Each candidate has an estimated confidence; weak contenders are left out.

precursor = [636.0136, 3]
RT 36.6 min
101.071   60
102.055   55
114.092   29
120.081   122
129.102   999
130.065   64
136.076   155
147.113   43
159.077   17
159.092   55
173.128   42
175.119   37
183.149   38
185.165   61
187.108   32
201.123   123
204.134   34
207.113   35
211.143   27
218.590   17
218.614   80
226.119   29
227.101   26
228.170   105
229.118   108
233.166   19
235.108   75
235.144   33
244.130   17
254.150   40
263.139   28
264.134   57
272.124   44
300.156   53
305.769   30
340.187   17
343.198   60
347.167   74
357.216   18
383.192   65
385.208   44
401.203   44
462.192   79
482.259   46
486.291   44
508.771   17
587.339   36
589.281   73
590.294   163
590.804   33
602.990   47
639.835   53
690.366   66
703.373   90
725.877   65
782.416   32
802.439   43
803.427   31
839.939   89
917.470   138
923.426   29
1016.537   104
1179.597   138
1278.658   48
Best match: VKDLATVYVDVLKDS[Formyl]GR
Certainty: 85%
PTMs: formylation on S15 | Monoisotopic mass: 1905.0207 Da | Mass error: -0.9 ppm | Intensity explained: 38% | Protein's organism: Homo sapiens | Neutral mass: 1905.019 Da | Residues whose order the peaks leave open: S15-G16
Peak identities: y1 +R (175.119) | y3 +S[Formyl]G (347.167) | y4 +D (462.192) | y5 +K (590.294) | y6 +L (703.373) | y7 +V (802.439) | y8 +D (917.470) | y9 +V (1016.537) | y9++ (508.771) | y10 +Y (1179.597) | y11 +V (1278.658) | y11++ (639.835) | y12++ +T (690.366) | y13++ +A (725.877) | y14++ +L (782.416) | y15++ +D (839.939) | y16+++ +K (602.990) | b2 +VK (228.170) | b3 +D (343.198) | b2-NH3 (211.143) | int. DLA (300.156) | int. DLAT (401.203) | Imm-Y (136.076)

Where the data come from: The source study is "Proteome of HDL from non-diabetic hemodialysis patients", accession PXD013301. The sample is from Homo sapiens. Sample details: material: HDL from plasma; clinical group: hemodialysis, non-diabetic. Protein digestion was performed with trypsin. Recorded on Q Exactive.